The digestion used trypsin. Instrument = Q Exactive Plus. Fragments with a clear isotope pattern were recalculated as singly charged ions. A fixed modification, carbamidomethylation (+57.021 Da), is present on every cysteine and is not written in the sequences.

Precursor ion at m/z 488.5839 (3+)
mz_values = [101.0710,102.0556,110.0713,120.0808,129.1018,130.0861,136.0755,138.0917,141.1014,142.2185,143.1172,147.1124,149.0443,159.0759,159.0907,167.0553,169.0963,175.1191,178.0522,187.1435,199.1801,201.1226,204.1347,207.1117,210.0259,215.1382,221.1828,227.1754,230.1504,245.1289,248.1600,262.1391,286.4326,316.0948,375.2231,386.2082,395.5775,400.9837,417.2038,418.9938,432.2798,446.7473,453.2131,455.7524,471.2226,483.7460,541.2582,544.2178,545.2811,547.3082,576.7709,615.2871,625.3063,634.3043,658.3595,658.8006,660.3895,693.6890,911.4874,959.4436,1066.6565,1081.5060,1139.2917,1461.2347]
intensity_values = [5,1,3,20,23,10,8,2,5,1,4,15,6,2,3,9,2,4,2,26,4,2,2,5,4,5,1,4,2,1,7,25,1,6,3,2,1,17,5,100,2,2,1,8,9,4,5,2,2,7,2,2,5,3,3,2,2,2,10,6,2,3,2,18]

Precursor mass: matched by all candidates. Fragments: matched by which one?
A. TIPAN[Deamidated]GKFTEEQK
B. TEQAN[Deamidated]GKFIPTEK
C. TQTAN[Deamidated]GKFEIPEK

Result: A, TIPAN[Deamidated]GKFTEEQK. The counts of b and y ions that match are 9 for A, 1 for B and 1 for C.

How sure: almost certain
Fragment ions: {"101.0710": "Imm-Q", "102.0556": "Imm-E", "120.0808": "Imm-F", "129.1018": "y1-H2O", "130.0861": "y1-NH3", "138.0917": "y2 2+", "147.1124": "y1", "187.1435": "a2", "215.1382": "b2", "386.2082": "y3-H2O", "417.2038": "y11 3+", "483.7460": "y8 2+", "541.2582": "y9 2+", "576.7709": "y10 2+", "625.3063": "y11 2+", "634.3043": "y5", "1081.5060": "y9"}